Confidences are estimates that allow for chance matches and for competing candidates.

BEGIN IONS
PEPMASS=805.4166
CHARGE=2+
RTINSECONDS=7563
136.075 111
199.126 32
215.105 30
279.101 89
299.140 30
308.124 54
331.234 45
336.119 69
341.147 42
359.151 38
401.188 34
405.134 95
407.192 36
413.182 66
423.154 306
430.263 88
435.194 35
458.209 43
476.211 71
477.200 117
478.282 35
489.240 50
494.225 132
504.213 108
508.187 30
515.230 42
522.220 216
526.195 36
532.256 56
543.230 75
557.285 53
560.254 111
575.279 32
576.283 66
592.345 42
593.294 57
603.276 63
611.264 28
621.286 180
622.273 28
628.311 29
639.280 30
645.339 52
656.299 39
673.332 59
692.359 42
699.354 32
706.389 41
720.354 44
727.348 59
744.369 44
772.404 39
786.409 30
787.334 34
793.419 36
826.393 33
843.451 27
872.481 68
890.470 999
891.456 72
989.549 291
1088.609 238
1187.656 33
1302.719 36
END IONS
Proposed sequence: SGYDVVVPSNNFLAK
Certainty: confident
PTMs: none
Monoisotopic mass: 1608.8148 Da
Precursor mass error: +2.4 ppm
Neutral mass: 1608.819 Da
Residues the ladder does not order: S1-Y3, N11-F12, L13-K15
Peak identities: 890.470 y8, 423.154 b4, 989.549 y9, 1088.609 y10, 522.220 b5, 621.286 b6, 494.225 a5, 136.075 immonium Y, 504.213 b5-H2O, 405.134 b4-H2O, 336.119 int(GYD), 603.276 b6-H2O, 673.332 int(PSNNFL), 593.294 a6, 308.124 b3, 331.234 y3, 720.354 b7, 592.345 y5, 692.359 a7, 706.389 y6, 1302.719 y12, 793.419 y7, 215.105 int(DV)

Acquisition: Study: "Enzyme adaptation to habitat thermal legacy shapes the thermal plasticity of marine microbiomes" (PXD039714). Native proteomes of marine sediment microbial communities from sites along a latitudinal temperature gradient were analysed by shotgun proteomics. The study asks whether enzyme thermal adaptation to habitat temperature (mean annual temperature and variability) explains microbiome thermal plasticity. Conditions of this sample: organism: marine sediment microbial community; material: marine sediment proteome. Proteins were digested with trypsin. MS instrument: TripleTOF 5600.